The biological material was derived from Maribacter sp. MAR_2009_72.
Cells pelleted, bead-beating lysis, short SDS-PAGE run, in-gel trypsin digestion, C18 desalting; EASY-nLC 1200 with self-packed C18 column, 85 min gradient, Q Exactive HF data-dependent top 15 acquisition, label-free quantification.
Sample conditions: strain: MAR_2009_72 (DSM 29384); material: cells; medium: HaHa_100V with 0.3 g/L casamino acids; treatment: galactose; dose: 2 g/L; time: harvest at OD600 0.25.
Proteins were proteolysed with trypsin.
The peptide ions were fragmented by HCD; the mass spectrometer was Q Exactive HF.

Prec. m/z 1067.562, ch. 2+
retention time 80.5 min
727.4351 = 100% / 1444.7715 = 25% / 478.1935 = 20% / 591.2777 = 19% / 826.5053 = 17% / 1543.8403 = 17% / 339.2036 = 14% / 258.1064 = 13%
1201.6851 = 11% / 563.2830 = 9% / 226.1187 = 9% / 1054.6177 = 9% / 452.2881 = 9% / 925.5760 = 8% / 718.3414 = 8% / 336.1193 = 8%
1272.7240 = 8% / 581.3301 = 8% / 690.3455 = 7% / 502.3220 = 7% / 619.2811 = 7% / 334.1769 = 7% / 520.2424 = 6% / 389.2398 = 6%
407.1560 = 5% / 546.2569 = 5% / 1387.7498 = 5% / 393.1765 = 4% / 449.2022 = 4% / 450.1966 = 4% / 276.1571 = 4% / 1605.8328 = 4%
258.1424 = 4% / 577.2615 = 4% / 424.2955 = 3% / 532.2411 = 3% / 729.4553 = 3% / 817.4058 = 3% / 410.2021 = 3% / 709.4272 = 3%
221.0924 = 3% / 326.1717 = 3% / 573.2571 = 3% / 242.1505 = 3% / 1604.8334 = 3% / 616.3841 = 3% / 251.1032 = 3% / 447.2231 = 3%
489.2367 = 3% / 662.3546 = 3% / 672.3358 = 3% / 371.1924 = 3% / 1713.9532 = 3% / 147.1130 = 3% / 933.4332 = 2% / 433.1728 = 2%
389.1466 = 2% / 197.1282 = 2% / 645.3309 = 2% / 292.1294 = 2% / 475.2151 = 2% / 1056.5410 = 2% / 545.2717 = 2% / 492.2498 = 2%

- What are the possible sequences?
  {"AADYGIVGDAFEVVPQLIEK": "very strong"}

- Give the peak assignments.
  147.1130 y1 +K, 276.1571 y2 +E, 389.2398 y3 +I, 502.3220 y4 +L, 727.4351 y6 +PQ, 826.5053 y7 +V, 925.5760 y8 +V, 1054.6177 y9 +E, 1201.6851 y10 +F, 1272.7240 y11 +A, 1387.7498 y12 +D, 1444.7715 y13 +G, 1543.8403 y14 +V, 1713.9532 y16 +GI, 258.1064 b3 +AAD, 478.1935 b5 +YG, 591.2777 b6 +I, 690.3455 b7 +V, 933.4332 b10 +GDA, 258.1424 y2-H2O, 709.4272 y6-H2O, 672.3358 b7-H2O, 450.1966 a5, 563.2830 a6, 662.3546 a7, 197.1282 int VP, 221.0924 int YG, 226.1187 int PQ, 242.1505 int QL, 334.1769 int YGI, 336.1193 int DYG, 339.2036 int PQL, 407.1560 int ADYG, 447.2231 int AFEV, 449.2022 int DYGI, 452.2881 int PQLI, 581.3301 int PQLIE

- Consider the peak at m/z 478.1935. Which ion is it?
  The peak at m/z 478.1935 is assigned to b5, which represents the first 5 residues (AADYG), charge 1+.